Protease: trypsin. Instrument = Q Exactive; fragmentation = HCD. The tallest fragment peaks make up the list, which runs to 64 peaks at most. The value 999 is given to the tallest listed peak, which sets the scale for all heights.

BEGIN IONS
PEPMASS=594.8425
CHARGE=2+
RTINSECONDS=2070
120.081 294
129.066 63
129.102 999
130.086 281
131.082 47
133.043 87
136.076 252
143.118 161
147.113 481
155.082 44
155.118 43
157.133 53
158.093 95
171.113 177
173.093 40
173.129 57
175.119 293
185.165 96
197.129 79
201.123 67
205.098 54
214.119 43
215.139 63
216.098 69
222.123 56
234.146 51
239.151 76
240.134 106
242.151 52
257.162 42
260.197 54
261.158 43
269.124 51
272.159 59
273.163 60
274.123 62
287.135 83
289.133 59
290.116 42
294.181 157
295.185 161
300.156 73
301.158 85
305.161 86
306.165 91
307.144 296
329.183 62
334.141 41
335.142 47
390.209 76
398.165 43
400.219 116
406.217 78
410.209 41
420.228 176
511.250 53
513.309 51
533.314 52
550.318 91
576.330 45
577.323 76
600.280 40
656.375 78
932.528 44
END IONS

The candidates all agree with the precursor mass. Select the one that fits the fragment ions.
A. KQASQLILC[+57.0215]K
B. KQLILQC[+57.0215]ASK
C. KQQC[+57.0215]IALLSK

The answer is A. Matched b and y ions per candidate: 7 for A, 4 for B and 4 for C.

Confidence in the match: near certain
Assignments:
147.113 → y1
307.144 → y2
420.228 → y3
533.314 → y4
932.528 → y8
257.162 → b2
656.375 → b6
129.102 → y1-H2O
130.086 → y1-NH3
289.133 → y2-H2O
290.116 → y2-NH3
239.151 → b2-H2O
240.134 → b2-NH3
269.124 → int. QAS-H2O
287.135 → int. QAS
329.183 → int. SQL
400.219 → int. ASQL
133.043 → imm C(cam)